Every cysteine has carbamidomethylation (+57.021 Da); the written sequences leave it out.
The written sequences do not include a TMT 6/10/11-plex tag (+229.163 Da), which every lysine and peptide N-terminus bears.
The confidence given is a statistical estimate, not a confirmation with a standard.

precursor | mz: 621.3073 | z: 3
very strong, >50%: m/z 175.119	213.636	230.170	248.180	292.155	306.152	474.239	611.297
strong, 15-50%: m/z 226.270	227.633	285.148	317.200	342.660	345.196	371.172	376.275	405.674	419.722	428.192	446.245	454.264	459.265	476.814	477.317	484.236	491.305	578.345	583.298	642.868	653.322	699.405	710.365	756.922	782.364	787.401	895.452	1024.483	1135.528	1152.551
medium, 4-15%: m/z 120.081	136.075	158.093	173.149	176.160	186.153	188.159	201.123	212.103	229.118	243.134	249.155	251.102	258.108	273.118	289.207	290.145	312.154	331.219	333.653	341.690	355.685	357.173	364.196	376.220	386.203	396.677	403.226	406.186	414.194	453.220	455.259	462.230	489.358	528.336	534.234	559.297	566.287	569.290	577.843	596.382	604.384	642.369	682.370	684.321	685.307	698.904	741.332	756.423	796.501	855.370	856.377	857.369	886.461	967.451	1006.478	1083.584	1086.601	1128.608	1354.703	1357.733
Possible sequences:
1. DEHVQELESYIDR: near certain
Elemental formula: C77[13C]4H125N20[15N]O29 | Calculated monoisotopic mass: 1860.9057 Da | Precursor mass error: -3.0 ppm | Bonds covered: 12 of 12 | Protein match: Rab11 family-interacting protein 5 (RAB11FIP5, Q9BXF6) | Protein positions: 620-632 | Species: Homo sapiens | Observed mass: 1860.900 Da | Residues whose order the peaks leave open: none
Labelled peaks: y1+ at 175.119, y2+ at 290.145, y3+ at 403.226, y4+ at 566.287, y5+ at 653.322, y6+ at 782.364, y7+ at 895.452, y8+ at 1024.483, y9+ at 1152.551, b1+ at 345.196, b2+ at 474.239, b3+ at 611.297, b3++ at 306.152, b4+ at 710.365, b4++ at 355.685, b6++ at 484.236, y1-NH3+ at 158.093, y2-NH3+ at 273.118, y3-NH3+ at 386.203, y8-H2O+ at 1006.478, y9-NH3+ at 1135.528, a1+ at 317.200, a2+ at 446.245, a3+ at 583.298, a4+ at 682.370, int VQE at 357.173, imm. Y at 136.075, whole tag at 230.170

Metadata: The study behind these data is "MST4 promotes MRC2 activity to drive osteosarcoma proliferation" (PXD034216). Sample origin: Homo sapiens. Sample details: strain: SaOS-2; material: osteosarcoma cells; tmt mix: MST4 overexpression and empty vector control, three replicates each. The peptides come from proteins digested with trypsin. Setup: Orbitrap Fusion, HCD.